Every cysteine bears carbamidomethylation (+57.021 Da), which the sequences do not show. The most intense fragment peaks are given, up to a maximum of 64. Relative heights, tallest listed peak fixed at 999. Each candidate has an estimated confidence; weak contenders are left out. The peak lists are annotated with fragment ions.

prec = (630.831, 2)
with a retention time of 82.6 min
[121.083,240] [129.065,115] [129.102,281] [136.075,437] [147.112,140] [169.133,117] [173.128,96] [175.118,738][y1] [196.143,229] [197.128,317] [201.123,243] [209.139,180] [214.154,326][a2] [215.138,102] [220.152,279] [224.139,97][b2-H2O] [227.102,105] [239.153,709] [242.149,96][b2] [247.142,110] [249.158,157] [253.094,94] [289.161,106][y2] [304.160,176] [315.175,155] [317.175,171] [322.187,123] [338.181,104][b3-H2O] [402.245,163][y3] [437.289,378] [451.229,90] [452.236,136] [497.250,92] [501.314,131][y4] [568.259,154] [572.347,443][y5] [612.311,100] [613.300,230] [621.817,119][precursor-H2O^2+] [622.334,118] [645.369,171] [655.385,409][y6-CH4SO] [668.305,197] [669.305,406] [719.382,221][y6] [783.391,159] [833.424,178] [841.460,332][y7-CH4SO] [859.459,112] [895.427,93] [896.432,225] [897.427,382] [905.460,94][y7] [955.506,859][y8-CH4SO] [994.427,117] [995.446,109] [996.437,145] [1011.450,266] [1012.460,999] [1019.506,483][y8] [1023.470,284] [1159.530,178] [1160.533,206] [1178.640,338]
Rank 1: QINWM[+15.9949]AVLNR - 0.99
Modifications: oxidation on M5 | Formula: C55H89N17O15S | Calculated mass: 1259.6445 Da | Explained intensity: 31% | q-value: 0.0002 | Source protein: Protein kinase domain-containing protein (g.16810, A0A1B6EMR9) | Observed mass: 1259.647 Da

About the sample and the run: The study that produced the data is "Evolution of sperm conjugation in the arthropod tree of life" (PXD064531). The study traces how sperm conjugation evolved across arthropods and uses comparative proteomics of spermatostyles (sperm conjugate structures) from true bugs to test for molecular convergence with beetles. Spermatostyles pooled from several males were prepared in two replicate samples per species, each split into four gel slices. Sample conditions: organism: Cuerna striata; material: spermatostyles (pooled from several males); extract: SDS-PAGE gel slice, in-gel tryptic digest; fraction: gel slice 2. Enzymatic digestion was performed using trypsin. The spectra were recorded on Orbitrap Fusion Lumos.